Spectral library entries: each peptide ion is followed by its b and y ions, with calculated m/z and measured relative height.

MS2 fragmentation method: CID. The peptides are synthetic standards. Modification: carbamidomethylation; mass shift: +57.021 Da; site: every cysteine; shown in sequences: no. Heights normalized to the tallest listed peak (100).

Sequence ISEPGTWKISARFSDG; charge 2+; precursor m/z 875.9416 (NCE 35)
581.268 4 y5
583.801 2 y10++
585.288 2 b6
634.325 2 y11++
652.305 4 y6
662.836 2 y12++
663.862 7 b12++
711.362 100 y13++
737.396 2 b13++
739.337 24 y7
771.367 5 b7
775.884 5 y14++
780.912 3 b14++
819.400 14 y15++
838.426 42 b15++
852.421 22 y8
899.462 2 b8
980.516 16 y9
1012.546 7 b9
1099.578 1 b10
1166.595 10 y10
1267.643 3 y11
1324.664 3 y12
1421.717 8 y13

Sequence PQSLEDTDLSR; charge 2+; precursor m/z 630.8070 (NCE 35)
226.119 21 b2
262.151 2 y2
296.158 1 y5++
313.151 11 b3
375.235 16 y3
426.235 4 b4
490.262 7 y4
555.277 9 b5
582.281 5 y10++
591.310 26 y5
670.304 15 b6
706.337 27 y6
771.352 1 b7
835.379 31 y7
886.379 12 b8
948.463 19 y8
999.463 1 b9
1035.495 100 y9
1086.495 2 b10
1163.554 3 y10

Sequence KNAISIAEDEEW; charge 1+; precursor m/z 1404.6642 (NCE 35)
427.266 9 b4
463.182 2 y3
514.298 12 b5
578.209 3 y4
627.382 66 b6
698.420 34 b7
707.252 8 y5
778.289 11 y6
827.462 46 b8
891.373 7 y7
942.489 100 b9
978.405 11 y8
1071.532 52 b10
1091.489 5 y9
1162.526 7 y10
1200.574 96 b11
1276.569 6 y11

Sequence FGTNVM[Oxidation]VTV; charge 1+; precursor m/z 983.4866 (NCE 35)
420.188 3 b4
465.238 13 y4
519.256 20 b5
564.306 3 y5
666.292 38 b6
678.349 1 y6
765.360 100 b7
779.397 4 y7
866.408 47 b8

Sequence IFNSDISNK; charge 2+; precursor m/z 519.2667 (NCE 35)
261.156 23 y2
348.188 7 y3
375.203 5 b3
461.272 6 y4
462.235 7 b4
576.299 6 y5
577.262 6 b5
663.331 16 y6
690.346 5 b6
777.374 100 y7
924.442 12 y8

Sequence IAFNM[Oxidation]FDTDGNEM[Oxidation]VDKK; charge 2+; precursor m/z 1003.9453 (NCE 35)
636.339 13 y5
740.344 7 b6
765.381 7 y6
838.351 20 y14++
855.371 33 b7
911.885 27 y15++
930.893 20 b16++
936.445 100 y8
947.403 13 y16++
1051.472 13 y9
1071.445 53 b9
1152.520 60 y10
1267.547 27 y11
1371.552 7 b12
1414.615 27 y12
1732.683 27 b15

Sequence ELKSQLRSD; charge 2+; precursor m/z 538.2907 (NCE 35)
377.178 15 y3
417.227 54 y7++
428.256 8 b7++
471.772 23 b8++
473.769 69 y8++
490.262 23 y4
618.321 23 y5
705.353 100 y6
833.448 15 y7